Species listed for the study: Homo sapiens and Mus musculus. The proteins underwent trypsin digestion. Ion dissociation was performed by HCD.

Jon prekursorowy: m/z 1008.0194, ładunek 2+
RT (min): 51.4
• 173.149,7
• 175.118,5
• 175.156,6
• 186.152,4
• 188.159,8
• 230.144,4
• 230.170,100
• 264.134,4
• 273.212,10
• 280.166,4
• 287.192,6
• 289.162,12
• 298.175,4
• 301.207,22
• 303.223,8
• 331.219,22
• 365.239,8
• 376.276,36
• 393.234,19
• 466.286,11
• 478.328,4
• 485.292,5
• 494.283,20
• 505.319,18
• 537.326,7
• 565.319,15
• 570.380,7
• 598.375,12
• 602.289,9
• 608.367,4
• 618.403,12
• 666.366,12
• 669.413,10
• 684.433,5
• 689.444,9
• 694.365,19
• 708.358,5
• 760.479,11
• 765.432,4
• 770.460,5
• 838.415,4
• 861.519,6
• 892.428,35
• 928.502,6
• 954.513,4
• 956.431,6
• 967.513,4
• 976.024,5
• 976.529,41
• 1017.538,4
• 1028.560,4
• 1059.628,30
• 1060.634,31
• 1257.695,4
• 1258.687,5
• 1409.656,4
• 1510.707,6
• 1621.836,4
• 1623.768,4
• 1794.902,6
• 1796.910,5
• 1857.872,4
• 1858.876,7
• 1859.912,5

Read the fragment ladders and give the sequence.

The precursor appears at m/z 1008.0194 with charge 2+; its neutral mass is 2014.024 Da.

The y series is read from the C-terminus and starts from water plus a proton (19.018):
y1 376.276: +357.258 = K(+229.16)
y2 505.319: +129.043 = E
y3 618.403: +113.084 = L/I
y4 689.444: +71.041 = A
y5 760.479: +71.035 = A
y6 861.519: +101.040 = T
y8 1059.628: +198.109 = a gap, perhaps P + T
From the final y ion to the full peptide (MH+): 955.40 = a stretch that the mass alone does not identify

The b series is read from the N-terminus and starts from a proton (1.007):
b1 331.219: +330.212 = T with the terminal +229.16
b2 494.283: +163.064 = Y
b3 565.319: +71.036 = A
b4 694.365: +129.046 = E
b6 956.431: +262.066 = a gap, perhaps D + M(+15.99), or M + M

So far the sequence reads (tmt)-TYAE[262.066 Da][198.109 Da]TAALEK(tmt), with masses in place of the unread parts. L is written for L/I.

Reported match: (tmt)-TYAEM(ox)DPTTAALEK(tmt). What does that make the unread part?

M(ox)D accounts for the 262.066 gap (calc. 262.062).
PT accounts for the 198.109 gap (calc. 198.100).
Calculated mass 2014.033 Da; observed 2014.024 Da.

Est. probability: 99%
Ions assigned:
mz,ion
230.17,whole tag
376.28,y1
892.43,b6-CH4SO
1060.63,y8 isotope
1059.63,y8
331.22,b1
494.28,b2
694.37,b4
505.32,y2
565.32,b3
666.37,a4
618.40,y3
466.29,a2
760.48,y5
689.44,y4
303.22,a1
537.33,a3
956.43,b6
861.52,y6
1258.69,y10-CH4SO isotope
976.02,precursor-CH4SO(2+)
1257.70,y10-CH4SO